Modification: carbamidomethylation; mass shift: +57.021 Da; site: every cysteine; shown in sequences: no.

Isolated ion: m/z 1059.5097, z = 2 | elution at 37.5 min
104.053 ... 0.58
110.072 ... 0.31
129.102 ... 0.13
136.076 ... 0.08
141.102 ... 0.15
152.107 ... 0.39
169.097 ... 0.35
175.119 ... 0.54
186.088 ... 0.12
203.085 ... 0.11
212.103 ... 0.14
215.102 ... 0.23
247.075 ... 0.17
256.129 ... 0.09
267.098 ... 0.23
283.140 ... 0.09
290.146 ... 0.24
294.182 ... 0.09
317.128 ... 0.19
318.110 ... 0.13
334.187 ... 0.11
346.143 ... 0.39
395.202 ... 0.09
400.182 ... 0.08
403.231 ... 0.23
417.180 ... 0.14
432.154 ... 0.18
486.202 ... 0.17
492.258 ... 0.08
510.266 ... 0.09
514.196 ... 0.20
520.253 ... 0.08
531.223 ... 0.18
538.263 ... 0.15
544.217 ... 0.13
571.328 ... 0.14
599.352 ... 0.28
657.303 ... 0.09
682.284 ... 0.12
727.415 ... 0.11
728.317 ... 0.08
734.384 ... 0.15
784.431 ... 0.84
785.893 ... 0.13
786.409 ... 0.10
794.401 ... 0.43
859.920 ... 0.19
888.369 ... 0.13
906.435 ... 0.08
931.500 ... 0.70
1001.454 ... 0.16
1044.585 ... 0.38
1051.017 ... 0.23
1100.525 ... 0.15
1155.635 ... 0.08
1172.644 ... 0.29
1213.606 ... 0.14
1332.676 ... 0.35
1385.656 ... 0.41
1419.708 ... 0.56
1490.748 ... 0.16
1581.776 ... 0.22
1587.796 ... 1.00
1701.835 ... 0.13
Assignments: 175.119 -> y_1, 290.146 -> y_2, 403.231 -> y_3, 599.352 -> y_4, 727.415 -> y_5, 784.431 -> y_6, 931.500 -> y_7, 1044.585 -> y_8, 1172.644 -> y_9, 1332.676 -> y_10, 1419.708 -> y_11, 1490.748 -> y_12, 1587.796 -> y_13, 794.401 -> y_13^2+, 1701.835 -> y_14, 215.102 -> b_2, 346.143 -> b_3, 417.180 -> b_4, 531.223 -> b_5, 785.893 -> y_13-17^2+, 1001.454 -> y_17-17^2+, 514.196 -> b_5-17, 682.284 -> b_7-17, 906.435 -> b_16-17^2+, 141.102 -> int. PA-28, 169.097 -> int. PA, 186.088 -> int. AN, 203.085 -> int. MA, 212.103 -> int. NP, 247.075 -> int. DM, 256.129 -> int. PAS, 283.140 -> int. ANP, 317.128 -> int. MAN, 318.110 -> int. DMA, 432.154 -> int. DMAN, 544.217 -> int. PASCQ, 657.303 -> int. PASCQL, 104.053 -> M immonium
Likeliest peptide: VDMANPASCQLFGQK[+68.0262]LDR - very strong, 99%
Theoretical neutral mass: 2117.0034 Da; Precursor error: +0.7 ppm; Intensity explained: 72%; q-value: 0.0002; Precursor neutral mass: 2117.005 Da

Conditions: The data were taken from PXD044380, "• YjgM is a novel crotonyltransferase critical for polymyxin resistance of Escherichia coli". Sample organism: Escherichia coli. Experimental condition: material: whole-cell protein; genotype: wild type; extract: crotonyl-lysine peptide enrichment. Digestion protease: trypsin. Instrument used: Q Exactive. Fragmentation used: HCD.